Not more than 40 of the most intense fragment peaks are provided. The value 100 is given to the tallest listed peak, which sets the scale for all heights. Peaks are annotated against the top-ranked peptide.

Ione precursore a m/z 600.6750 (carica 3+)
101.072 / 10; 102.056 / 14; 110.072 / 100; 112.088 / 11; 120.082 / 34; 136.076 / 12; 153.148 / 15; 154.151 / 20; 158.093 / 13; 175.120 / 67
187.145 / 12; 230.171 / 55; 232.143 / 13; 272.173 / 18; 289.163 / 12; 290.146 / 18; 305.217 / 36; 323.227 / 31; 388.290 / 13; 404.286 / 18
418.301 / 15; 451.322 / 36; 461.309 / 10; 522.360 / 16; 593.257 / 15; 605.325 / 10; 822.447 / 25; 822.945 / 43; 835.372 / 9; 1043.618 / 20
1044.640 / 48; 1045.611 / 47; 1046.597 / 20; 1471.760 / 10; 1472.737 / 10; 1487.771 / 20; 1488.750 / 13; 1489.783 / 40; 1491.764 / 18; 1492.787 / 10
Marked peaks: [(175.12, "y1 +R"), (290.15, "y2 +D"), (593.26, "y5 +SSE"), (835.37, "y7 +LE"), (404.29, "b1 +[+304.2071]-V"), (158.09, "y1-NH3"), (102.06, "immonium E"), (112.09, "immonium R-NH3"), (305.22, "tag ion")]
Interpretation: [+304.2071]-VK[+304.2071]ELESSEDR, 90%
Mods: a TMTpro tag on the N-terminus and a TMTpro tag on K2
Precursor mass error: +6.1 ppm
Explained intensity: 21%
Protein match: Leucine zipper protein 1 (Luzp1, Q8R4U7)
Position in protein: 162-171

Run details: Sampled organism(s): Mus musculus. Recorded for this sample: material: medial prefrontal cortex. Digested with trypsin. Mass spectrometer used: Orbitrap Fusion Lumos.